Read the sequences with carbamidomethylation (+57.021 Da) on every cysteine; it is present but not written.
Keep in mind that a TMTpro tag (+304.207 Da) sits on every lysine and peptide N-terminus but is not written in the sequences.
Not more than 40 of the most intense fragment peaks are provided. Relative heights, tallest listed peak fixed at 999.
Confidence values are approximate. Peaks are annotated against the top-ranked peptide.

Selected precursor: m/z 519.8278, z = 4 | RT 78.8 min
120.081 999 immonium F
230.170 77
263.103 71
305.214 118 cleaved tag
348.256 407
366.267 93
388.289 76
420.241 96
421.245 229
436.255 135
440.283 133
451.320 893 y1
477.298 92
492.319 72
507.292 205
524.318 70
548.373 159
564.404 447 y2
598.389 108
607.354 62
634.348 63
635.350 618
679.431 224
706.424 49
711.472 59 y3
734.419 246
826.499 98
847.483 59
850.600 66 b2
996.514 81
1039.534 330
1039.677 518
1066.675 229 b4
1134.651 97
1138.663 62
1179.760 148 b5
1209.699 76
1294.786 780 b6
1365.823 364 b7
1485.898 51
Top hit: KISELDAFLK
How sure: 0.99
Mods: only the fixed ones; Calculated mass: 2075.2812 Da; Intensity explained: 47%; Bond coverage: 7 of 9; Protein's organism: Rattus norvegicus; Neutral mass: 2075.282 Da; Order not shown by the fragments: K1-I2, S3-E4

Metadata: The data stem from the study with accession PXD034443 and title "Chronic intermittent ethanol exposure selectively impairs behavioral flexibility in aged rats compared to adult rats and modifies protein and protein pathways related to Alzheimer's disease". organism=Rattus norvegicus. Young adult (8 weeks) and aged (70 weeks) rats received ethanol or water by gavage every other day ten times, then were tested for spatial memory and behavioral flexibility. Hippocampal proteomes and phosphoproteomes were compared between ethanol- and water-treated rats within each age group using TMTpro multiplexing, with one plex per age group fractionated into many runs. Conditions of this sample: material: hippocampus; time: aged (70 weeks old at start); tmt mix: ethanol gavage and water gavage rats; fraction: 13. Proteolysis was carried out with trypsin. Which instrument? Q Exactive HF.